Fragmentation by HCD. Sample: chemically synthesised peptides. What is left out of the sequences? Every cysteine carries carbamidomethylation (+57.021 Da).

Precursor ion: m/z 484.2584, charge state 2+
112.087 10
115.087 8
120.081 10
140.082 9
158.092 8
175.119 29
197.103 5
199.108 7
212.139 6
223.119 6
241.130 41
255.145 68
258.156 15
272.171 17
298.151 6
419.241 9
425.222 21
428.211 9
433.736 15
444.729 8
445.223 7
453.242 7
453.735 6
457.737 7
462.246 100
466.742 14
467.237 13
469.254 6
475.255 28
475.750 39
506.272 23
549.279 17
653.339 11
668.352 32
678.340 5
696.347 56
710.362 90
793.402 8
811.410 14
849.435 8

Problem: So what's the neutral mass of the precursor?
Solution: That works out to 966.502 Da: (m/z − 1.00728) × 2.

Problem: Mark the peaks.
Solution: 112.087 [Imm-R-NH3]; 120.081 [Imm-F]; 158.092 [y1-NH3]; 175.119 [y1]; 241.130 [b2-NH3]; 255.145 [y2-NH3]; 258.156 [b2]; 272.171 [y2]; 298.151 [b3-NH3]; 419.241 [y3]; 425.222 [y7-NH3++]; 433.736 [y7++]; 445.223 [b4-NH3]; 462.246 [b4]; 475.255 [precursor-H2O++]; 475.750 [precursor-NH3++]; 506.272 [y4]; 549.279 [b5]; 653.339 [y5]; 668.352 [a6]; 678.340 [b6-H2O]; 696.347 [b6]; 710.362 [y6]; 793.402 [b7]; 849.435 [y7-NH3]

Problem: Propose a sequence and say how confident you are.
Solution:
- TRGFSFPR (prob. 0.99)

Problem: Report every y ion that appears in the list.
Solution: y1, y2, y3, y4, y5, y6 and y7.